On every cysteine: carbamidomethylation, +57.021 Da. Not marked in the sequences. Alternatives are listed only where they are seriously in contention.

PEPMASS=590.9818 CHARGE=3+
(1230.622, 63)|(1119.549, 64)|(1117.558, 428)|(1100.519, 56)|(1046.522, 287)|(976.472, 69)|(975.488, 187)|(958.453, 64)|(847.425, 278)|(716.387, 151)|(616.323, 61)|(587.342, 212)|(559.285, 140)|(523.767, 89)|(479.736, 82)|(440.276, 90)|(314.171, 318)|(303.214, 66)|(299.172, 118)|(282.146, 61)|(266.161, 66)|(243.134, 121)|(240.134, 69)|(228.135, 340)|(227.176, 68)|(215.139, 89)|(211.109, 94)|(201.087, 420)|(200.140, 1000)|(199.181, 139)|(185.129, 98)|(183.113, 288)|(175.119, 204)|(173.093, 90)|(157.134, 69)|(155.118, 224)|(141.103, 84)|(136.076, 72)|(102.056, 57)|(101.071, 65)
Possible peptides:
1) NLAELIAAQMEFHKR, 99%
Mass error: -0.6 ppm
Share of listed intensity explained: 84%
Cleavages seen: 11 of 14
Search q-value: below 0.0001
Protein match: BAR domain-containing protein (NCU11369, V5IM28)
Residues: 275-289
Species: Neurospora crassa
Precursor neutral mass: 1769.924 Da
Labelled peaks: {"175.119": "y1", "303.214": "y2", "440.276": "y3", "587.342": "y4", "716.387": "y5", "847.425": "y6", "975.488": "y7", "1046.522": "y8", "523.767": "y8++", "1117.558": "y9", "559.285": "y9++", "228.135": "b2", "299.172": "b3", "958.453": "y7-NH3", "479.736": "y7-NH3++", "211.109": "b2-NH3", "282.146": "b3-NH3", "200.140": "a2", "157.134": "int(LA-CO)", "173.093": "int(AE-CO)", "185.129": "int(LA)", "199.181": "int(LI-CO)", "201.087": "int(AE)", "215.139": "int(EL-CO)", "227.176": "int(LI)", "243.134": "int(EL)", "266.161": "int(HK)", "314.171": "int(LAE)", "101.071": "immonium Q", "102.056": "immonium E"}

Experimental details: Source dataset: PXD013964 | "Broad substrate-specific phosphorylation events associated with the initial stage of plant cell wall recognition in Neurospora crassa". Species sampled: Neurospora crassa. Conditions of this sample: strain: FGSC 2489; genotype: wild type; medium: Vogel's salts, pre-grown on 2% sucrose; treatment: D-galacturonic acid + L-rhamnose; dose: 1 mM each; time: 2 minute. Enzyme: trypsin. Note that the instrument was Q Exactive.